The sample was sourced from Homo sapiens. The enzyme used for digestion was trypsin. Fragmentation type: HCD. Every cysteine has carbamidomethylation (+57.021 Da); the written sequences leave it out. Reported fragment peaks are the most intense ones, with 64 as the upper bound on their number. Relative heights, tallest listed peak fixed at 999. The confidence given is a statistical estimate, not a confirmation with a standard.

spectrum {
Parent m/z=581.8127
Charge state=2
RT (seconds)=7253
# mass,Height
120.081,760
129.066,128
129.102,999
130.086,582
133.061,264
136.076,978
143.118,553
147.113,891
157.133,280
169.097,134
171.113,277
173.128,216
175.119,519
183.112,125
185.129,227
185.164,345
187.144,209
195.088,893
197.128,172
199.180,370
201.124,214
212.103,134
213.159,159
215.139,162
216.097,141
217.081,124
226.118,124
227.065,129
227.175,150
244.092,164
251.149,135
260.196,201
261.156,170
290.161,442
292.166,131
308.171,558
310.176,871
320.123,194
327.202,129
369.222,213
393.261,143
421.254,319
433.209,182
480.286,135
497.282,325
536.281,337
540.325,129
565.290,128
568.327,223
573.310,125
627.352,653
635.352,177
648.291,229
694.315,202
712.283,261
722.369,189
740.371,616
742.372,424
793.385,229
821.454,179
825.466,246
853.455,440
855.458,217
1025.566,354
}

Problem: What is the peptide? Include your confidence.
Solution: HGLIN(deam)FGIYK [very strong]

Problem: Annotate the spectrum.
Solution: 120.081 (imm(F)) | 129.102 (y1-H2O+) | 130.086 (y1-NH3+) | 136.076 (imm(Y)) | 143.118 (GL-CO internal) | 147.113 (y1+) | 171.113 (GL internal) | 195.088 (b2+) | 199.180 (LI-CO internal) | 227.175 (LI internal) | 290.161 (b3-H2O+) | 292.166 (y2-H2O+) | 308.171 (b3+) | 310.176 (y2+) | 320.123 (N(deam)FG internal) | 393.261 (a4+) | 421.254 (b4+) | 433.209 (IN(deam)FG internal) | 480.286 (y4+) | 536.281 (b5+) | 627.352 (y5+) | 740.371 (b7+) | 742.372 (y6+) | 825.466 (a8+) | 853.455 (b8+) | 855.458 (y7+) | 1025.566 (y9+)

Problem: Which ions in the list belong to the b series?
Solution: b2, b3, b4, b5, b7 and b8.

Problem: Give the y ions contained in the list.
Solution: y1, y2, y4, y5, y6, y7 and y9.

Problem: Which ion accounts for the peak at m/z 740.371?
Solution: For m/z 740.371, the assignment is b7+: the first 7 residues (HGLINFG), charge 1+.